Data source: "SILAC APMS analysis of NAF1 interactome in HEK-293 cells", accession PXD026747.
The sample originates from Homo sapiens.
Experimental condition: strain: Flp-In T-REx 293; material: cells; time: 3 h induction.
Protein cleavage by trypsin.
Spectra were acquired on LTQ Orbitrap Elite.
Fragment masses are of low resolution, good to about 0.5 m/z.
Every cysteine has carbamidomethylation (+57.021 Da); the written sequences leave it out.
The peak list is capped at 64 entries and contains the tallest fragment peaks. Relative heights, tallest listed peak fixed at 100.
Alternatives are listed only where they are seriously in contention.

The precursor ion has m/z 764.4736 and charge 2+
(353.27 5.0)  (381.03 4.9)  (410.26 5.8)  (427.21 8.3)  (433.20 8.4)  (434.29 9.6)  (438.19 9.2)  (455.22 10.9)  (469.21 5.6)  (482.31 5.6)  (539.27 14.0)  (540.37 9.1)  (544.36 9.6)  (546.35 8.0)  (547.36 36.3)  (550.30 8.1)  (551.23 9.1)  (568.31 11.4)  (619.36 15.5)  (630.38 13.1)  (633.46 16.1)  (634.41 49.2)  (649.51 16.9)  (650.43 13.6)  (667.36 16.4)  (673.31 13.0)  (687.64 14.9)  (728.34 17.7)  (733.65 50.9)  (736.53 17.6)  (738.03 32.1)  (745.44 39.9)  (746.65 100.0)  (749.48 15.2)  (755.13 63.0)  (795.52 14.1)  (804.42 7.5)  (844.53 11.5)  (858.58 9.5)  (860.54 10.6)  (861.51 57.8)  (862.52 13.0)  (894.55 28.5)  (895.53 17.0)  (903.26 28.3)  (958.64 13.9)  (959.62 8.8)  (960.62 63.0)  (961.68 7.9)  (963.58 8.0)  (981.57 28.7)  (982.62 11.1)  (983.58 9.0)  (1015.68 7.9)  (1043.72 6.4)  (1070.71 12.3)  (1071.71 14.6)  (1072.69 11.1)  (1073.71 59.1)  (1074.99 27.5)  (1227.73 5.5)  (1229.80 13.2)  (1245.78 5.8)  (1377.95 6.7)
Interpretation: LGQGVLVQVSPSLVK[+4.0251]
P(correct): 0.99
Mods: a SILAC label on K15 | Formula: C69H118[2H]4N18O20 | Calculated monoisotopic mass: 1526.9334 Da | Cleavages seen: 8 of 14 | Species: Homo sapiens | Measured neutral mass: 1526.933 Da
Marked peaks:
- a5, 427.21
- b5-17, 438.19
- b5, 455.22
- y5, 547.36
- b6-18, 550.30
- b6, 568.31
- y6, 634.41
- b7-18, 649.51
- b7, 667.36
- y7, 733.65
- parent-18^2+, 755.13
- b8, 795.52
- y8-17, 844.53
- y8, 861.51
- y8 iso1, 862.52
- b9, 894.55
- b9 iso1, 895.53
- y9, 960.62
- y9 iso1, 961.68
- b10-18, 963.58
- b10, 981.57
- b10 iso1, 982.62
- y10, 1073.71
- y12, 1229.80
- b14, 1377.95